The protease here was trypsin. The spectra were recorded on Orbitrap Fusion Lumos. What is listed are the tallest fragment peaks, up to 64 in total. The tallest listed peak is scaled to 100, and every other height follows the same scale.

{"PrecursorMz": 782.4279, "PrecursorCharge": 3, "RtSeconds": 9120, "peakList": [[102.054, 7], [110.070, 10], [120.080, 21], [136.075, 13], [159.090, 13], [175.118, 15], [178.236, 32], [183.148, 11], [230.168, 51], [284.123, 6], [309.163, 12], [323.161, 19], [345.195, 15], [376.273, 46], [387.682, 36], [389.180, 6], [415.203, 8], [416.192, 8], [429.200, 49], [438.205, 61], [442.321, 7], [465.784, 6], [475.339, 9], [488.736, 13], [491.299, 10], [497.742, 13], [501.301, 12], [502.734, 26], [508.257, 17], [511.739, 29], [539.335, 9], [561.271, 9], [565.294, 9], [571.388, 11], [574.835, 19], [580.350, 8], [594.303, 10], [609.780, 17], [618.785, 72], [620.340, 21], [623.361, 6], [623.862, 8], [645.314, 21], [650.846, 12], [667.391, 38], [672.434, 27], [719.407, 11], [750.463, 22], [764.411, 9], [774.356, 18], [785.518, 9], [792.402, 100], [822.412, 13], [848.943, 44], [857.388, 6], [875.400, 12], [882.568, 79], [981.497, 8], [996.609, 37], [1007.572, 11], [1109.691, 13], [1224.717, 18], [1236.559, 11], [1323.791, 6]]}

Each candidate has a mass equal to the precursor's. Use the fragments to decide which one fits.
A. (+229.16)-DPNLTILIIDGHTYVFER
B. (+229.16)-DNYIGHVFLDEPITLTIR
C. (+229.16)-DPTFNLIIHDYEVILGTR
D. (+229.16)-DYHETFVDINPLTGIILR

Chosen: D ((+229.16)-DYHETFVDINPLTGIILR). How many b and y ions match? 4 for A, 3 for B, 2 for C and 21 for D.

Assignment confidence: 99%
Marked peaks: 102.05 = E immonium, 110.07 = H immonium, 120.08 = F immonium, 136.08 = Y immonium, 175.12 = y_1+, 230.17 = tag ion, 323.16 = b_3++, 345.20 = b_1+, 387.68 = b_4++, 429.20 = b_5-H2O++, 438.21 = b_5++, 502.73 = b_6-H2O++, 508.26 = b_2+, 511.74 = b_6++, 561.27 = b_7++, 571.39 = y_5+, 609.78 = b_8-H2O++, 618.79 = b_8++, 645.31 = b_3+, 672.43 = y_6+, 774.36 = b_4+, 785.52 = y_7+, 857.39 = b_5-H2O+, 875.40 = b_5+, 882.57 = y_8+, 996.61 = y_9+, 1109.69 = y_10+, 1224.72 = y_11+, 1236.56 = b_8+, 1323.79 = y_12+